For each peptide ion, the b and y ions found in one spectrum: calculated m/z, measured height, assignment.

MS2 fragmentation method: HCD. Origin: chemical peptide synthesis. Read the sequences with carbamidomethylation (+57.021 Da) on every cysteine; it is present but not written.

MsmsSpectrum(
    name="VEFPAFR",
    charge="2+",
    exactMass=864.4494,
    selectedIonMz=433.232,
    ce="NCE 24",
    ions=[(175.1190,3,"y1"),(229.1183,76,"b2"),(245.6423,18,"y4^2"),(319.1765,25,"y5^2"),(322.1874,1,"y2"),(376.1867,5,"b3"),(393.2245,6,"y3"),(490.2773,87,"y4"),(637.3456,100,"y5"),(766.3882,24,"y6")]
)

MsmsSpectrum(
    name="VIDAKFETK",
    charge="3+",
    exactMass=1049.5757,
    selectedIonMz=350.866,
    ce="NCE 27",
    ions=[(147.1128,34,"y1"),(213.1598,12,"b2"),(248.1605,61,"y2"),(262.6394,3,"y4^2"),(326.6869,19,"y5^2"),(328.1867,3,"b3"),(362.2054,67,"y6^2"),(377.2031,10,"y3"),(419.7189,100,"y7^2"),(476.2609,63,"y8^2"),(524.2715,74,"y4"),(652.3665,36,"y5"),(723.4036,38,"y6"),(838.4305,59,"y7")]
)

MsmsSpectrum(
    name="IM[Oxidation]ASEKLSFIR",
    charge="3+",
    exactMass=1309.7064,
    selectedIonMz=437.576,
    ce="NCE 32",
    ions=[(175.1190,29,"y1"),(261.1267,13,"b2"),(288.2030,9,"y2"),(332.1638,5,"b3"),(382.2449,11,"y6^2"),(419.1959,3,"b4"),(435.2714,20,"y3"),(446.7662,3,"y7^2"),(490.2822,19,"y8^2"),(522.3035,100,"y4"),(525.8007,31,"y9^2"),(548.2385,2,"b5"),(599.3184,32,"y10^2"),(635.3875,65,"y5"),(676.3334,3,"b6"),(763.4825,20,"y6"),(892.5251,9,"y7"),(979.5571,12,"y8"),(1050.5942,3,"y9")]
)

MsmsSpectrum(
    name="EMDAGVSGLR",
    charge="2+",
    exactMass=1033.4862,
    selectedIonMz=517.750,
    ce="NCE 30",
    ions=[(175.1190,20,"y1"),(261.0904,6,"b2"),(288.2030,7,"y2"),(345.2245,20,"y3"),(376.1173,2,"b3"),(432.2565,69,"y4"),(453.2291,2,"y9^2"),(531.3250,18,"y5"),(588.3464,100,"y6"),(659.3835,34,"y7"),(774.4105,66,"y8"),(905.4509,5,"y9")]
)

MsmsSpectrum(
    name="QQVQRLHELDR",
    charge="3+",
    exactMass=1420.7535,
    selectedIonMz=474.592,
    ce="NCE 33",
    ions=[(175.1190,51,"y1"),(257.1244,5,"b2"),(290.1459,4,"y2"),(335.1694,13,"y5^2"),(356.1928,6,"b3"),(391.7114,2,"y6^2"),(403.2299,24,"y3"),(469.7620,27,"y7^2"),(532.2725,46,"y4"),(533.7913,58,"y8^2"),(566.8147,1,"b9^2"),(583.3254,100,"y9^2"),(624.3282,7,"b10^2"),(647.3547,22,"y10^2"),(669.3315,17,"y5"),(753.4366,1,"b6"),(782.4155,8,"y6")]
)

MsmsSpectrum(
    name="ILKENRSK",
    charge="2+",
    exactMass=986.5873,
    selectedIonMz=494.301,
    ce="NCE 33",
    ions=[(147.1128,7,"y1"),(227.1754,12,"b2"),(234.1448,2,"y2"),(317.1694,4,"y5^2"),(381.2169,58,"y6^2"),(390.2459,3,"y3"),(437.7589,56,"y7^2"),(484.3130,2,"b4"),(504.2889,20,"y4"),(633.3315,74,"y5"),(761.4265,100,"y6"),(874.5105,22,"y7")]
)

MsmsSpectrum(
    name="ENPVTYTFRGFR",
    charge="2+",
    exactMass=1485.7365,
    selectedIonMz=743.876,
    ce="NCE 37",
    ions=[(175.1190,62,"y1"),(244.0928,80,"b2"),(322.1874,5,"y2"),(341.1456,17,"b3"),(379.2088,25,"y3"),(392.2166,2,"y6^2"),(440.2140,4,"b4"),(473.7483,7,"y7^2"),(524.2722,9,"y8^2"),(535.3099,3,"y4"),(541.2617,2,"b5"),(573.8063,4,"y9^2"),(583.2855,2,"b10^2"),(622.3328,100,"y10^2"),(679.3542,33,"y11^2"),(682.3784,6,"y5"),(783.4260,9,"y6"),(946.4894,9,"y7"),(1047.5370,20,"y8"),(1108.5422,3,"b9"),(1146.6055,5,"y9"),(1165.5636,3,"b10"),(1243.6582,7,"y10"),(1312.6321,3,"b11")]
)

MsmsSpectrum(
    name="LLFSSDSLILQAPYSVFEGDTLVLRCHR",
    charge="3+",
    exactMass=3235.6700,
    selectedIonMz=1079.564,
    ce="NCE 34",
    ions=[(175.1190,56,"y1"),(227.1754,64,"b2"),(312.1779,5,"y2"),(374.2438,7,"b3"),(461.2758,7,"b4"),(472.2085,23,"y3"),(527.8005,25,"y8^2"),(613.8248,16,"y10^2"),(628.3096,6,"y4"),(663.3348,7,"b6"),(741.3937,8,"y5"),(750.3668,17,"b7"),(751.8802,8,"y12^2"),(801.4145,7,"y13^2"),(844.9305,6,"y14^2"),(863.4509,12,"b8"),(926.4622,7,"y15^2"),(974.9885,72,"y16^2"),(1010.5071,76,"y17^2"),(1054.5939,47,"y8"),(1074.5364,59,"y18^2"),(1131.0784,100,"y19^2"),(1187.6205,51,"y20^2"),(1226.6422,8,"y10"),(1244.1625,22,"y21^2"),(1287.6785,27,"y22^2"),(1345.1920,8,"y23^2"),(1388.7080,18,"y24^2"),(1432.2240,23,"y25^2"),(1505.7582,15,"y26^2")]
)

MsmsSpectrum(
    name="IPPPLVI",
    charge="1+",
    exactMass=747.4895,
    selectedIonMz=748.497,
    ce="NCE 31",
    ions=[(211.1441,26,"b2"),(231.1703,3,"y2"),(308.1969,15,"b3"),(405.2496,11,"b4"),(441.3072,8,"y4"),(518.3337,3,"b5"),(538.3599,100,"y5"),(617.4021,9,"b6"),(635.4127,88,"y6")]
)

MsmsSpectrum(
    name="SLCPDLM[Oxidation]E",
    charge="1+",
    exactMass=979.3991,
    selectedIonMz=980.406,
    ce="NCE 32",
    ions=[(201.1234,7,"b2"),(295.0958,38,"y2"),(361.1540,21,"b3"),(408.1799,21,"y3"),(458.2068,11,"b4"),(523.2068,4,"y4"),(573.2337,4,"b5"),(620.2596,100,"y5"),(686.3178,5,"b6"),(780.2903,15,"y6")]
)